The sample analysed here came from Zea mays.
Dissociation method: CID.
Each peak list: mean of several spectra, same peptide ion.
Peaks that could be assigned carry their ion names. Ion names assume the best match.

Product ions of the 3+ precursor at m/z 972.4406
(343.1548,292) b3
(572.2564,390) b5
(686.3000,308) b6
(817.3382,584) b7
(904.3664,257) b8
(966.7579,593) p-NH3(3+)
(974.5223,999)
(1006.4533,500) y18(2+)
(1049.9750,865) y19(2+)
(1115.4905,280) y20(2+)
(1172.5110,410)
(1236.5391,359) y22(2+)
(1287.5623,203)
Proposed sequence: VDQTQNMSGPNTEIVQENNNETHTSK [fairly confident]
Mods: none
Chemical formula: C116H187N37O49S
Theoretical neutral mass: 2914.2999 Da
Matched intensity: 73%
Bonds covered: 6 of 25